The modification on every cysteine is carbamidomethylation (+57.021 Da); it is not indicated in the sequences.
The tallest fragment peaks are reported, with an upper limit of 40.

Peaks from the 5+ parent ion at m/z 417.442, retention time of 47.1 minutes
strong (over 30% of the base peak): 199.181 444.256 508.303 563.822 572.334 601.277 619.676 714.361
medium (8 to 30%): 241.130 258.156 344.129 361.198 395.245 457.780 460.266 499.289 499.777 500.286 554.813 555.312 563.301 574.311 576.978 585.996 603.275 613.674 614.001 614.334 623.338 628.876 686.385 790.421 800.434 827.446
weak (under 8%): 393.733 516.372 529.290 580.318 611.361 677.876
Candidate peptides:
* IITRPMDLQTLRENVRK, 99%
Elemental formula: C89H159N29O26S | Calculated monoisotopic mass: 2082.1732 Da | Matched intensity: 49% | Cleavages seen: 8 of 16
Peak labels: 199.181 [a2], 258.156 [TR internal], 344.129 [PMD internal], 457.780 [y7²⁺], 500.286 [TLRE internal], 508.303 [y8²⁺], 563.822 [y9-NH3²⁺], 572.334 [y9²⁺], 585.996 [y14³⁺], 619.676 [y15³⁺], 628.876 [y10²⁺], 677.876 [y11-NH3²⁺], 686.385 [y11²⁺], 800.434 [y13²⁺], 827.446 [b7]

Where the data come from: In terms of species, the sample is from Homo sapiens. Sample details: strain: U2OS; treatment: hydroxyurea; time: 24 h; extract: His10-SUMO-2 conjugate purification (denaturing). The peptides come from proteins digested with trypsin. Spectra were acquired by HCD fragmentation.